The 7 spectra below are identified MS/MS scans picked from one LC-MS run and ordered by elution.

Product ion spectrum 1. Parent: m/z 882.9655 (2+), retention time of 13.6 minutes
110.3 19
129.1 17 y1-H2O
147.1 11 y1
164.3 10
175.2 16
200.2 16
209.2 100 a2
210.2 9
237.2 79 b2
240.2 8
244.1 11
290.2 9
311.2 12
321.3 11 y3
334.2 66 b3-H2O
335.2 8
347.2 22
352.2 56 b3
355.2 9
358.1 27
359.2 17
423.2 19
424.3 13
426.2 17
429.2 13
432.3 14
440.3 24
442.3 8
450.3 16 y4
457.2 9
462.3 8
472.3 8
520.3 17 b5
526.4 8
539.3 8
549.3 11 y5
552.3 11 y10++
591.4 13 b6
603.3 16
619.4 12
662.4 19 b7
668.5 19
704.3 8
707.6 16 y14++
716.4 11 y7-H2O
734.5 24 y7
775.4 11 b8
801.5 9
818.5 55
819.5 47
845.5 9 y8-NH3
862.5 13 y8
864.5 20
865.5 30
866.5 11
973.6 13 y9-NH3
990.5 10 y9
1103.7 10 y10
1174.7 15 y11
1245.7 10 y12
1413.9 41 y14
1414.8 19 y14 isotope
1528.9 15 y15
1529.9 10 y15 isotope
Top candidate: HVDPAAAIQQGKVESSK
Estimated confidence: 99%
Chemical formula: C75H125N23O26 | Precursor error: -0.1 ppm | Explained intensity: 53% | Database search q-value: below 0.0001 | Source protein: Fumarate reductase iron-sulfur subunit (frdB, P0AC49) | Residues: 218-234 | Protein's organism: Escherichia coli

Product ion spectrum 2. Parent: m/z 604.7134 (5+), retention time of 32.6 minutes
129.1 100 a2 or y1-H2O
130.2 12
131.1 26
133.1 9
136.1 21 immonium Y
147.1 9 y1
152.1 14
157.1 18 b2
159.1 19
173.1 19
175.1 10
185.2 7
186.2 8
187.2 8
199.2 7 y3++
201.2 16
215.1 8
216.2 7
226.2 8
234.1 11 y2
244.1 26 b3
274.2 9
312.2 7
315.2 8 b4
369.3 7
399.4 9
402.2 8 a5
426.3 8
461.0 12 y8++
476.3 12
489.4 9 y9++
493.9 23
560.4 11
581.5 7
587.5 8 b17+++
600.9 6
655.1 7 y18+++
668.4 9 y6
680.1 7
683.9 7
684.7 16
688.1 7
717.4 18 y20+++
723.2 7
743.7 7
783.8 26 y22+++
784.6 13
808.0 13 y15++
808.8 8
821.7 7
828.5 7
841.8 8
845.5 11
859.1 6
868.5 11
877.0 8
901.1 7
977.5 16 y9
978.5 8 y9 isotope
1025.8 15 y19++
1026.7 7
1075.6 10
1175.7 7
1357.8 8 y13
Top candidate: GVSADQISIVSYGKEKPAVLGHDEAAYSK
Estimated confidence: 99%
Chemical formula: C133H211N35O45 | Precursor error: +0.3 ppm | Explained intensity: 45% | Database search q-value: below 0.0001 | Source protein: Peptidoglycan-associated lipoprotein (pal, P0A913) | Residues: 137-165 | Protein's organism: Escherichia coli

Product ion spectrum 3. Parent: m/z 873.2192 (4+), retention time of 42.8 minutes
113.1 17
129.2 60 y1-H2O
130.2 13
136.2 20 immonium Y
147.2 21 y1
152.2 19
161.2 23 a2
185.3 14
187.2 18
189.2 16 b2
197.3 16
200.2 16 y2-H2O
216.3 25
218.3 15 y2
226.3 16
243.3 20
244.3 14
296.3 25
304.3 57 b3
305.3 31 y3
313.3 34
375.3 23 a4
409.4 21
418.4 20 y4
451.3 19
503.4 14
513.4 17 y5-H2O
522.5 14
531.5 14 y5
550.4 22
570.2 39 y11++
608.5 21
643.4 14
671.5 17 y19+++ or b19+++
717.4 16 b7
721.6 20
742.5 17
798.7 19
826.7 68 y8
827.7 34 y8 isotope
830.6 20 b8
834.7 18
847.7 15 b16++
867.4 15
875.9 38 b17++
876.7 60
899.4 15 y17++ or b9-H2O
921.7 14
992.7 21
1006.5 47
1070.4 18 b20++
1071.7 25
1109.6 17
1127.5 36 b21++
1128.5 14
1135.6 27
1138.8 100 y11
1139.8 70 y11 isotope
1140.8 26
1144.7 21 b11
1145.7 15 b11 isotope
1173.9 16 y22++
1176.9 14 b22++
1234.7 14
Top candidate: GMDVADKISQVPTHDVGPYQNVPSKPVVILSAK
Estimated confidence: 99%
Chemical formula: C155H253N41O48S | Precursor error: +4.0 ppm | Explained intensity: 55% | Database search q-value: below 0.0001 | Source protein: Peptidyl-prolyl cis-trans isomerase A (ppiA, P0AFL5) | Residues: 155-187 | Protein's organism: Escherichia coli

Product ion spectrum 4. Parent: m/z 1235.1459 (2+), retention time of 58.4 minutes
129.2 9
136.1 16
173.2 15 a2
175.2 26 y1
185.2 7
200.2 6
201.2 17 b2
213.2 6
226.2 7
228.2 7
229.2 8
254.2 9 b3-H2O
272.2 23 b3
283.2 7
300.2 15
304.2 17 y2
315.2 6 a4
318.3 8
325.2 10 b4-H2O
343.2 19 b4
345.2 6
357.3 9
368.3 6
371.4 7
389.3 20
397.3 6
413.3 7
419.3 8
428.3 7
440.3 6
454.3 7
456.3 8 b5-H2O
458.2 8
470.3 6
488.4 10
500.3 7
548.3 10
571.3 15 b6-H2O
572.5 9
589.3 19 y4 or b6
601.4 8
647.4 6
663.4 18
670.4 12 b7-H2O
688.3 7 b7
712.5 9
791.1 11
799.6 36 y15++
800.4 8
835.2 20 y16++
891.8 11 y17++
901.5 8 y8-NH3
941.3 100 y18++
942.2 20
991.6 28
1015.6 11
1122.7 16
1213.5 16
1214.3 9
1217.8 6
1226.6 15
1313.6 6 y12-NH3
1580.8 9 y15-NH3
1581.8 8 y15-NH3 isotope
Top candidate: TVAAMDVLAPGIGEIIGGSQREER
Estimated confidence: 90%
Chemical formula: C104H177N31O36S | Precursor error: +3.2 ppm | Explained intensity: 49% | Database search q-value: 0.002 | Source protein: Asparagine--tRNA ligase (asnS, P58694) | Residues: 376-399 | Protein's organism: Escherichia coli

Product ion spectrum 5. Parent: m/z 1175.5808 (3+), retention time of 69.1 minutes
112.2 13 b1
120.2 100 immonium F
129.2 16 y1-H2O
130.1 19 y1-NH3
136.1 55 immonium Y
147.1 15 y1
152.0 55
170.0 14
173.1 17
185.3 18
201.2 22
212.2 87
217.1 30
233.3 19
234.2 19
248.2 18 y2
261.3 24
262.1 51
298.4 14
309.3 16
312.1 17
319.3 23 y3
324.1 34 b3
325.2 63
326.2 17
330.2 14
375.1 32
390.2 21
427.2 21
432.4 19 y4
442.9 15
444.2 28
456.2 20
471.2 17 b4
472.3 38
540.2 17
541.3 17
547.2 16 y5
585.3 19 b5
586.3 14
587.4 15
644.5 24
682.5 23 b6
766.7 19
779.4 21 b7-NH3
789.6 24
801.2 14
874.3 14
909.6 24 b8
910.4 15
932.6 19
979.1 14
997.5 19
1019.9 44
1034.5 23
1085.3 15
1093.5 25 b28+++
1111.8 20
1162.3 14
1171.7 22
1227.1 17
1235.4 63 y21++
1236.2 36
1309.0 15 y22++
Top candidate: [-17.0265]-QVIFNPNLFPYENMEGKIDRPEEYADIATK
Estimated confidence: 90%
Chemical formula: C160H238N38O50S | Precursor error: +6.7 ppm | Explained intensity: 33% | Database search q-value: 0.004 | Source protein: UPF0227 protein YcfP (ycfP, P0A8E3) | Residues: 85-114 | Protein's organism: Escherichia coli

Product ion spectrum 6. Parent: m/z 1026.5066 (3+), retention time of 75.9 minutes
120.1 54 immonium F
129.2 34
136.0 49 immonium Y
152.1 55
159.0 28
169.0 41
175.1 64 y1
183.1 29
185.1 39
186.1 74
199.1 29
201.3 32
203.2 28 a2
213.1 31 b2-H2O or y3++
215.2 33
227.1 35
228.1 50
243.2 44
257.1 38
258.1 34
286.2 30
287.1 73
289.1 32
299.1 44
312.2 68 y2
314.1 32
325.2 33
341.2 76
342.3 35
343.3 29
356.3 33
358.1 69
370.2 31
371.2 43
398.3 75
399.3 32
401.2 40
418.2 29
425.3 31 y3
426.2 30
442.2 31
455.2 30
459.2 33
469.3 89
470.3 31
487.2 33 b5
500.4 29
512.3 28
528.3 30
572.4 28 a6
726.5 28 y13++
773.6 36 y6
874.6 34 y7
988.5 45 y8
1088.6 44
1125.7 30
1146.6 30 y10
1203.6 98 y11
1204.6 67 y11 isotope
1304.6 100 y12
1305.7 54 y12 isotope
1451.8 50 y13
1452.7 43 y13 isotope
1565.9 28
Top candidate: ETGQALSALEDLDGLLFTGSANTGYQLHR
Estimated confidence: 90%
Chemical formula: C133H209N37O47 | Precursor error: -4.0 ppm | Explained intensity: 35% | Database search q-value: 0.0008 | Source protein: N-succinylglutamate 5-semialdehyde dehydrogenase (astD, Q7ADE6) | Residues: 202-230 | Protein's organism: Escherichia coli

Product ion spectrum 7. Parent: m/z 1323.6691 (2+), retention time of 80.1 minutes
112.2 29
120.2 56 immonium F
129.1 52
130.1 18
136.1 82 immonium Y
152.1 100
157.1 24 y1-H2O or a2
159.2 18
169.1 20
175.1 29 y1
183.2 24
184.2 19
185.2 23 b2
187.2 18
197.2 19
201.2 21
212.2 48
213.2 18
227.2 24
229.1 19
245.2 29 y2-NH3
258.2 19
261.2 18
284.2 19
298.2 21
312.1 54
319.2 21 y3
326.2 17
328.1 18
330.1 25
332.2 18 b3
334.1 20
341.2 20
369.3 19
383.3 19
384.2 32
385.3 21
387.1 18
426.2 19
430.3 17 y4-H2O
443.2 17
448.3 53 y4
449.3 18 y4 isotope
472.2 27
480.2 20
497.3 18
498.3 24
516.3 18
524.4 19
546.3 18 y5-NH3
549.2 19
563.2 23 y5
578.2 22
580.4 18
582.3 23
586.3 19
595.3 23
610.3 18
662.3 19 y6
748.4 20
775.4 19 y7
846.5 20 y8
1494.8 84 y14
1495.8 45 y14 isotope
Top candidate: AIFPNPNGDLLPGMYVTALVDEGSR
Estimated confidence: 90%
Chemical formula: C118H184N30O37S | Precursor error: +2.9 ppm | Explained intensity: 35% | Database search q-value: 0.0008 | Source protein: Multidrug resistance protein MdtE (mdtE, Q8X4L0) | Residues: 274-298 | Protein's organism: Escherichia coli

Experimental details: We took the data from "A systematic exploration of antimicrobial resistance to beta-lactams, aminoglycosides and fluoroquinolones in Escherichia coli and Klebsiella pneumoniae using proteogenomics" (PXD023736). This one is from Escherichia coli. Experimental condition: material: cell pellet; medium: Mueller-Hinton II broth; time: overnight culture. The proteins underwent trypsin digestion. Precursors were fragmented using HCD; instrument: Orbitrap Fusion Lumos. Fragment m/z values are accurate only to about 0.5.